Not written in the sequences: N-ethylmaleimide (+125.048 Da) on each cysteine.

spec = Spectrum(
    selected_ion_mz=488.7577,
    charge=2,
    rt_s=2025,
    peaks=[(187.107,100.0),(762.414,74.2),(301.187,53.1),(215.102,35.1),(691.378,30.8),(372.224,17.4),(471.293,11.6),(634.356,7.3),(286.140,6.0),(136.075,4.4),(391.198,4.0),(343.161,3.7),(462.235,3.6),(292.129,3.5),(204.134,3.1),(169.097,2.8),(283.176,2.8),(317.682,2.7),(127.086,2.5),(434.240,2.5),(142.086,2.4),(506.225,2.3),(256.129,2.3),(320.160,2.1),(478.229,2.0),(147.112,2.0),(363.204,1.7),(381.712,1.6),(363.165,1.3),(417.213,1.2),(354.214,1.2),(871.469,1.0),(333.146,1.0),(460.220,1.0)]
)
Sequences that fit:
  DVAGYVAPGK, 99%
Mods: none
Chemical formula: C44H69N11O14
Cleavages seen: 8 of 9
Marked peaks: 147.112 = y1, 204.134 = y2, 301.187 = y3, 372.224 = y4, 471.293 = y5, 634.356 = y6, 317.682 = y6++, 691.378 = y7, 762.414 = y8, 381.712 = y8++, 215.102 = b2, 286.140 = b3, 343.161 = b4, 506.225 = b5, 283.176 = y3-H2O, 354.214 = y4-H2O, 187.107 = a2, 478.229 = a5, 169.097 = internal AP, 292.129 = internal AGY, 320.160 = internal GYV, 391.198 = internal VAGY, 136.075 = Imm-Y

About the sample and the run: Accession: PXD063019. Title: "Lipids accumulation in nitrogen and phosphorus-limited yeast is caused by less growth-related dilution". Species listed for the study: Yarrowia lipolytica and Rhodotorula toruloides. Experimental condition: strain: IFO0880; material: cells; method: label-free data-dependent acquisition, Orbitrap Fusion Lumos. The peptides result from digestion with trypsin. Note that fragmentation was by HCD.